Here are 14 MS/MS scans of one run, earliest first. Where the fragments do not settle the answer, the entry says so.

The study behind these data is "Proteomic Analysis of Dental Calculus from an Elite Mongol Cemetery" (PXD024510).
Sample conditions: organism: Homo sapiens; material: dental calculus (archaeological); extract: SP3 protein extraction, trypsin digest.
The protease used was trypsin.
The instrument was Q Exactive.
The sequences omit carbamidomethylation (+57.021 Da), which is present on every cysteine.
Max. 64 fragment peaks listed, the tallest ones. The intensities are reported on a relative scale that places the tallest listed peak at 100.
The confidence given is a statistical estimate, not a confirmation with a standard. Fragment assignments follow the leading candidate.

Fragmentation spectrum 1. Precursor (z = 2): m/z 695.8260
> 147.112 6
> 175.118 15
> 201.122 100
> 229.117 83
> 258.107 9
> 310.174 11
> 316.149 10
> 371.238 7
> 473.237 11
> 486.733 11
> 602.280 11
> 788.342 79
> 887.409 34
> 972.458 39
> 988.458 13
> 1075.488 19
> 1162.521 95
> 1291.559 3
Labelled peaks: y1+ +K 147.11; y2+ +Y 310.17; y3+ +Y 473.24; y4+ +E 602.28; y6+ +GE 788.34; y7+ +V 887.41; y8+ +T 988.46; y9+ +S 1075.49; y10+ +S 1162.52; y11+ +E 1291.56; b2+ +VE 229.12; b3+ +S 316.15; a2+ 201.12
Proposed peptides:
* VESSTVGEEYYK: confident

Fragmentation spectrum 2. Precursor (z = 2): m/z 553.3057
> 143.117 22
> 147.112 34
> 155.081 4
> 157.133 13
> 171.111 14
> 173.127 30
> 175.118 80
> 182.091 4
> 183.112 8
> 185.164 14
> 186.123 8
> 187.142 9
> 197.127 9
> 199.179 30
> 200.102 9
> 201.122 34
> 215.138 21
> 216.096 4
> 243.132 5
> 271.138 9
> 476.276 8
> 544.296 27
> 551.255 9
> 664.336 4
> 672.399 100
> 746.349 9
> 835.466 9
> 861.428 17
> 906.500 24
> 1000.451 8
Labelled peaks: y1+ +R 175.12; y4+ +TSL 476.28; y6+ +PV 672.40; y7+ +Y 835.47; y8+ +A 906.50; b2+ +QA 200.10; b3+ +A 271.14; b2-H2O+ 182.09; p-H2O++ 544.30; internal VT-CO 173.13; internal VT-H2O 183.11; internal PV 197.13; internal VT 201.12
Proposed peptides:
* QAAYPVTSLR: confident

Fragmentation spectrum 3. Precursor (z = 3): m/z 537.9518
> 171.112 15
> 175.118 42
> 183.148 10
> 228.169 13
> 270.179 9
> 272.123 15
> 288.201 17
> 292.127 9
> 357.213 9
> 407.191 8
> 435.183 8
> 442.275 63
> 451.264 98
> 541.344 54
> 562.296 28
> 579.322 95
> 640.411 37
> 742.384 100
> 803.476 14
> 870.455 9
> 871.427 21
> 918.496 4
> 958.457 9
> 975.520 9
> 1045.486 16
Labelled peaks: y1+ +R 175.12; y2+ +L 288.20; y3+ +Y 451.26; y4+ +Q 579.32; y5+ +Y 742.38; y6+ +E 871.43; y7+ +S 958.46; y8+ +S 1045.49; b2+ +VK 228.17; b3+ +E 357.21; b8+ 870.46; y4-NH3+ 562.30; internal YQ 292.13
Proposed peptides:
* VKEPISSEYQYLR: confident

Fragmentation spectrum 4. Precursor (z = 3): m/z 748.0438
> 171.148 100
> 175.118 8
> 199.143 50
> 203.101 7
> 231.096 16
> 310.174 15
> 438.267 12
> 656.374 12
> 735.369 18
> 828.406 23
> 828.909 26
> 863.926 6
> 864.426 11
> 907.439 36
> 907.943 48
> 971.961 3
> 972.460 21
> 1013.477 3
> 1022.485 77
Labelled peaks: y2+ +YK 310.17; y3+ +K 438.27; y13++ 735.37; y14++ +W 828.41; y15++ +A 863.93; y16++ +S 907.44; y17++ +E 971.96; y18++ +T 1022.49; b2+ +VV 199.14; y18-H2O++ 1013.48; a2+ 171.15; internal TE-CO 203.10; internal TE 231.10; y14++ M+1 828.91; y15++ M+1 864.43; y16++ M+1 907.94
Proposed peptides:
* VVTESAWFAARPSGTEDKYK: probable

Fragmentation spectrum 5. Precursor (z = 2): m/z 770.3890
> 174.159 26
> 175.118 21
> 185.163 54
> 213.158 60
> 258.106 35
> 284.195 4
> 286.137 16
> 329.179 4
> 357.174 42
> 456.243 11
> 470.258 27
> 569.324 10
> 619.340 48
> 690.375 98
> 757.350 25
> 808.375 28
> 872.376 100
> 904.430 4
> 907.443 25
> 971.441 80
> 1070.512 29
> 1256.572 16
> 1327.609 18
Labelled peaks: y7+ 757.35; y8+ +D 872.38; y9+ +V 971.44; y10+ +V 1070.51; y12+ +GE 1256.57; y13+ +A 1327.61; b2+ +VL 213.16; b3+ +A 284.20; b5+ +GE 470.26; b6+ +V 569.32; y8-CH4SO+ 808.38; y9-CH4SO+ 907.44; a2+ 185.16; internal AGE 258.11; internal GEV 286.14; internal AGEV 357.17
Proposed peptides:
* VLAGEVVDGTFM(ox)SAK: probable

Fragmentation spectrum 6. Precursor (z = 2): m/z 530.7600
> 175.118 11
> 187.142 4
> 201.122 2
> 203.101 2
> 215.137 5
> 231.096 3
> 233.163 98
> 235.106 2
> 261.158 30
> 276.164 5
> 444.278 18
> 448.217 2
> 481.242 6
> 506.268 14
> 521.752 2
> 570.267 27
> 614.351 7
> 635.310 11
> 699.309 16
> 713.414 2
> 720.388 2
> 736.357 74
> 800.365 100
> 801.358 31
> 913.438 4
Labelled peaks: y1+ +R 175.12; y2+ +T 276.16; y4+ +FM(ox) 570.27; y5+ +E 699.31; y7+ +LT 913.44; b2+ +FL 261.16; y4-CH4SO+ 506.27; y5-CH4SO+ 635.31; y6-CH4SO+ 736.36; y7-H2O++ 448.22; a2+ 233.16; p-H2O++ 521.75; internal LT-CO 187.14; internal TE-CO 203.10; internal LT 215.14; internal TE 231.10
Proposed peptides:
* FLTEFM(ox)TR: confident

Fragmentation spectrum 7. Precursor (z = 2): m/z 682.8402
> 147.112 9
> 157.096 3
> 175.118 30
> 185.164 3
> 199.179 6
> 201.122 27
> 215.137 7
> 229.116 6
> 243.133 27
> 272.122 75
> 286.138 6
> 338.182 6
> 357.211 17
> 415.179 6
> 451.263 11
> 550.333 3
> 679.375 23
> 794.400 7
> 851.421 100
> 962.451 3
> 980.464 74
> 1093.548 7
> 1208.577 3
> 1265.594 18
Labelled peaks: y1+ +R 175.12; y2+ +Y 338.18; y3+ +L 451.26; y4+ +V 550.33; y5+ +E 679.38; y6+ +D 794.40; y7+ +G 851.42; y8+ +E 980.46; y9+ +L 1093.55; y10+ +D 1208.58; y11+ +G 1265.59; b2+ +VG 157.10; b3+ +D 272.12; y8-H2O+ 962.45; internal DL-CO 201.12; internal LE-CO 215.14; internal DL 229.12; internal LE 243.13; internal GDL 286.14; internal GDLE 415.18
Proposed peptides:
* VGDLEGDEVLYR: confident

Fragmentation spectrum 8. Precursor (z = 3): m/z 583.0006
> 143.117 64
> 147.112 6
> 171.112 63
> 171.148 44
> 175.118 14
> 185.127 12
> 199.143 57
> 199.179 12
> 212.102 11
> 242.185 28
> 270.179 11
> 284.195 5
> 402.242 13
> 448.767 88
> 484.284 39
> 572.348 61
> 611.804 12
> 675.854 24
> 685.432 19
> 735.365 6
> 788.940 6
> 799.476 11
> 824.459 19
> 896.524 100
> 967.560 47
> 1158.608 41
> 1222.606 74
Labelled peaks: y1+ +K 147.11; y6+ 735.37; y10+ 1222.61; y10++ 611.80; y11++ +K 675.85; y13++ +LL 788.94; y14++ +A 824.46; b2+ +VA 171.11; b3+ +L 284.20; y10-CH4SO+ 1158.61; b8-NH3+ 896.52; b8-NH3++ 448.77; a2+ 143.12; internal AL 185.13; internal LK 242.19
Proposed peptides:
* VALLKPYQVNM(ox)DLVK: confident

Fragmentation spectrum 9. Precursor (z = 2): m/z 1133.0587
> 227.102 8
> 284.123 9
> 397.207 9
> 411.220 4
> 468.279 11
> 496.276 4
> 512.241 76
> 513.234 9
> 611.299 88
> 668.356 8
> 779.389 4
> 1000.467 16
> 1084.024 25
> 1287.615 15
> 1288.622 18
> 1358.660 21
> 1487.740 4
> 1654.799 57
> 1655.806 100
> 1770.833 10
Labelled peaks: y3+ +TYK 411.22; y6+ +GVT 668.36; y9+ +TCA 1000.47; y12+ +SSI 1287.62; y13+ +A 1358.66; y16+ +PAQ 1654.80; b5+ 496.28; b6+ +D 611.30; b8+ +PA 779.39; a5+ 468.28; internal PE 227.10; internal PEG 284.12; internal PEGL 397.21; y12+ M+1 1288.62; y16+ M+1 1655.81
Proposed peptides:
* VPEGLDPAQASSITCAGVTTYK: probable

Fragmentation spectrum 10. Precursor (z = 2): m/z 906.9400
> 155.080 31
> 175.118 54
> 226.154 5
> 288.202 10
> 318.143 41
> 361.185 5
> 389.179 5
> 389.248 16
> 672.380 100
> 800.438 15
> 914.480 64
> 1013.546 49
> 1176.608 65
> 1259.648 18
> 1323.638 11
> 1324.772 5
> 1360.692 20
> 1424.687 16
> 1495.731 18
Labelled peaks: y1+ +R 175.12; y2+ +I 288.20; y3+ +T 389.25; y5+ +PW 672.38; y6+ +Q 800.44; y7+ +N 914.48; y8+ +V 1013.55; y9+ +Y 1176.61; y10+ +M(ox) 1323.64; y11+ +T 1424.69; y12+ +A 1495.73; b2+ +GP 155.08; b3+ +Y 318.14; b4+ +A 389.18; y10-CH4SO+ 1259.65; y11-CH4SO+ 1360.69; a4+ 361.19
Proposed peptides:
* GPYATM(ox)YVNQPWTIR: confident

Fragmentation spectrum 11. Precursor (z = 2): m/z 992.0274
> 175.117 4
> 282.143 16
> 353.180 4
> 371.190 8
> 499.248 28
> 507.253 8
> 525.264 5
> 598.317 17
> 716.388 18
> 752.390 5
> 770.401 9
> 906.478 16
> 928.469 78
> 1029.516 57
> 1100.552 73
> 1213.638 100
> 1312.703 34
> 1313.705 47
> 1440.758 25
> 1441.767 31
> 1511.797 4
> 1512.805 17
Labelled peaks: y1+ +R 175.12; y6+ 716.39; y8+ +PD 928.47; y9+ +T 1029.52; y10+ +A 1100.55; y11+ +L 1213.64; y12+ +V 1312.70; y13+ +Q 1440.76; y14+ +A 1511.80; b4+ 371.19; b8+ 770.40; y11-H2O++ 598.32; b4-H2O+ 353.18; b6-H2O+ 525.26; b8-H2O+ 752.39; internal PTTAQ 499.25; y12+ M+1 1313.71; y13+ M+1 1441.77
Proposed peptides:
* TAPTTAQVLATPDVEEIAR: confident

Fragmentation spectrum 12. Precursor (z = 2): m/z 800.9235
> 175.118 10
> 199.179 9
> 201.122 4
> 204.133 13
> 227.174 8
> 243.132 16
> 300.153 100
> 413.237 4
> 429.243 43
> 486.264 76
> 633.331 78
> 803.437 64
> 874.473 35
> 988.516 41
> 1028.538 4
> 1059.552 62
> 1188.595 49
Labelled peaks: y2+ +GK 204.13; y4+ +PQ 429.24; y5+ +G 486.26; y6+ +F 633.33; y8+ +GI 803.44; y9+ +A 874.47; y10+ +N 988.52; y11+ +A 1059.55; y12+ +E 1188.60; b3+ +ADL 300.15; b4+ +L 413.24; internal LL-CO 199.18; internal LL 227.17; internal LE 243.13
Proposed peptides:
* ADLLEANAGIFGPQGK: confident

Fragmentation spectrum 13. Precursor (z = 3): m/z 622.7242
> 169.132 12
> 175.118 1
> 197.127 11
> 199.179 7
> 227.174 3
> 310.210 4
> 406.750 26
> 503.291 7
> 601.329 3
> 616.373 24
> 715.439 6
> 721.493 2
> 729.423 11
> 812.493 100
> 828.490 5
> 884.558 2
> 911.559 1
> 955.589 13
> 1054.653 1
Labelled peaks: y1+ +R 175.12; y4+ +QLS 503.29; y5+ +I 616.37; y6+ +V 715.44; y7+ +P 812.49; y7++ 406.75; y8+ +V 911.56; b2+ +II 227.17; b7+ 721.49; b8+ +Y 884.56; b9+ +A 955.59; b10+ +V 1054.65; b3-H2O++ 169.13; a2+ 199.18; internal VP 197.13; internal PLV 310.21; internal PLVGYA 601.33
Proposed peptides:
* IIKPLVGYAVPVIQLSR: confident

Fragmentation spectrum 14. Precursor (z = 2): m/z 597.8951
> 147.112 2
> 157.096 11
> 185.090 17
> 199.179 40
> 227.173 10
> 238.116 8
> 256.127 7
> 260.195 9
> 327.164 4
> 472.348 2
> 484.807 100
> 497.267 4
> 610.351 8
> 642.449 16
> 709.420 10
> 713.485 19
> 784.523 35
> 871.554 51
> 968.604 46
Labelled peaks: y1+ +K 147.11; y2+ +L 260.20; y4+ +LV 472.35; y6+ +GL 642.45; y7+ +A 713.49; y8+ +A 784.52; y9+ +S 871.55; y10+ +P 968.60; y10++ 484.81; b2+ +LL 227.17; b7+ 610.35; a2+ 199.18; internal PS-CO 157.10; internal PS 185.09; internal PSA-H2O 238.12; internal PSA 256.13; internal PSAA 327.16; internal PSAAGL 497.27
Proposed peptides:
* LLPSAAGLLVLK: possible
* ILPSAAGLLVLK: possible
The I/L forms fit the peaks equally well.